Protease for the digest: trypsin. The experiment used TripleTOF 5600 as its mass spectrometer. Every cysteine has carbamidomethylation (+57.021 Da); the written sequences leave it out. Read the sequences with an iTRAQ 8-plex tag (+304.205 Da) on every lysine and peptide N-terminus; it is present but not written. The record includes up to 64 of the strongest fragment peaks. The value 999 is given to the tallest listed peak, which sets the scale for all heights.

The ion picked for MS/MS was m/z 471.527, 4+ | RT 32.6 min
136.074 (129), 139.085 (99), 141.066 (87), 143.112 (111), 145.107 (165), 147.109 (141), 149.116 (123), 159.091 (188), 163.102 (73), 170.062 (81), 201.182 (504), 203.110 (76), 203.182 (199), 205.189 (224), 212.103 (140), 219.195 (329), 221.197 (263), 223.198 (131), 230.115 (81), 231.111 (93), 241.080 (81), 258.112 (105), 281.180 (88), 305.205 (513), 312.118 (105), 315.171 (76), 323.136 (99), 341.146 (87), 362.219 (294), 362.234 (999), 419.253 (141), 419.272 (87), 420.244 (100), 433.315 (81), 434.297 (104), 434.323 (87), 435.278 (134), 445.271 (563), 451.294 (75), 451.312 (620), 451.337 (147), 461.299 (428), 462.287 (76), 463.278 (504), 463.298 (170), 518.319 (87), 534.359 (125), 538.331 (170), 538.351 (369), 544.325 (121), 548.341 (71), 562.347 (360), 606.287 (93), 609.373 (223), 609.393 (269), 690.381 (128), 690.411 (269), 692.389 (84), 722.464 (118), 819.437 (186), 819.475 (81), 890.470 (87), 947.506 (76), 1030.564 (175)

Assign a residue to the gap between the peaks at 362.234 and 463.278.
The peaks are 101.044 apart, matching threonine (T) with residue mass 101.048.

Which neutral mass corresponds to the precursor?
(m/z − 1.00728) × 4 = 1882.079 Da.

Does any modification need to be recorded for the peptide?
Nope.

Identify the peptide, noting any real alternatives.
GTVQEAGTLLASK (high, 99%)

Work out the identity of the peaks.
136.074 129 ?
139.085 99 ?
141.066 87 ?
143.112 111 ?
145.107 165 ?
147.109 141 ?
149.116 123 ?
159.091 188 ?
163.102 73 ?
170.062 81 ?
201.182 504 ?
203.110 76 ?
203.182 199 ?
205.189 224 ?
212.103 140 ?
219.195 329 ?
221.197 263 ?
223.198 131 ?
230.115 81 ?
231.111 93 ?
241.080 81 ?
258.112 105 ?
281.180 88 ?
305.205 513 ?
312.118 105 ?
315.171 76 ?
323.136 99 ?
341.146 87 ?
362.219 294 ?
362.234 999 b1
419.253 141 ?
419.272 87 ?
420.244 100 ?
433.315 81 ?
434.297 104 y1-NH3
434.323 87 ?
435.278 134 a2
445.271 563 b2-H2O
451.294 75 ?
451.312 620 y1
451.337 147 ?
461.299 428 ?
462.287 76 ?
463.278 504 b2
463.298 170 ?
518.319 87 ?
534.359 125 a3
538.331 170 ?
538.351 369 y2
544.325 121 ?
548.341 71 ?
562.347 360 b3
606.287 93 ?
609.373 223 ?
609.393 269 y3
690.381 128 ?
690.411 269 b4
692.389 84 ?
722.464 118 y4
819.437 186 b5
819.475 81 ?
890.470 87 ?
947.506 76 b7
1030.564 175 b8-H2O

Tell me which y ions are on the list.
y1, y2, y3 and y4.

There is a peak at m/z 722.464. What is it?
The identity of the m/z 722.464 peak is y4: the last 4 residues (LASK), charge 1+.

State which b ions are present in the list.
b1, b2, b3, b4, b5 and b7.